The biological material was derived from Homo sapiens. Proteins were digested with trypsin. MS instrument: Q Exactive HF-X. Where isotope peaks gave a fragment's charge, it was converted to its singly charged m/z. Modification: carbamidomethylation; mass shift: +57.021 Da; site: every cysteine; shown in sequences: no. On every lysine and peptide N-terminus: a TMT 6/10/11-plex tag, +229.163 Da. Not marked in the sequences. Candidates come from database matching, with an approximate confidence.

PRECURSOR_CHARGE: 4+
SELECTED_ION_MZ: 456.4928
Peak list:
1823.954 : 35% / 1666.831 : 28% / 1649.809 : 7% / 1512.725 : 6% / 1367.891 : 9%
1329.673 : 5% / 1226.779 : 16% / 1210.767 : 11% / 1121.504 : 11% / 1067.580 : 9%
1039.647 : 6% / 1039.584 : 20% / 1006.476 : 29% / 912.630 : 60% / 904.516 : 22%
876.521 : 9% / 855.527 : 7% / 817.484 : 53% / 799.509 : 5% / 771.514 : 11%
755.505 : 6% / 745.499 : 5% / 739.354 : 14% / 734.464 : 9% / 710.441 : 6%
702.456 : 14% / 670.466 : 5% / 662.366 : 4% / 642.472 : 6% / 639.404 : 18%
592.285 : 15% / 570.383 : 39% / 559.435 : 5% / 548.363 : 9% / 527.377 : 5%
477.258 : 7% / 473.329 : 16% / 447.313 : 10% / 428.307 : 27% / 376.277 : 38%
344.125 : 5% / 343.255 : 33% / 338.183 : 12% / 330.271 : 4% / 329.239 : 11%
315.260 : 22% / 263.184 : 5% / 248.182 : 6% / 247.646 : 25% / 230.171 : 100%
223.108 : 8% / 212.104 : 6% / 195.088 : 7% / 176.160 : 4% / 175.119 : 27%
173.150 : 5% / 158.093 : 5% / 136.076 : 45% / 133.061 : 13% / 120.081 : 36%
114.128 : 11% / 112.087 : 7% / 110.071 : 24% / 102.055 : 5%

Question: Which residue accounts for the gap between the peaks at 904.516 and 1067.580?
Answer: A difference of 163.064 is observed; it matches tyrosine (Y), residue mass 163.063.

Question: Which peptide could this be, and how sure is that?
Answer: KDDSYFDRYR (firm, 99%)

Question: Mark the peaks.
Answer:
y1: 175.12
y2: 338.18
y3 2+: 247.65
y7: 1006.48
y8: 1121.50
b2: 702.46
b3: 817.48
b4: 904.52
b5: 1067.58
b7: 1329.67
y1-NH3: 158.09
y3-NH3: 477.26
y4-NH3: 592.29
y5-NH3: 739.35
a1: 559.44
a4: 876.52
a5: 1039.58
imm. R-NH3: 112.09
imm. F: 120.08
imm. Y: 136.08
cleaved tag: 230.17

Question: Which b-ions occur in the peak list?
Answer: b2, b3, b4, b5 and b7.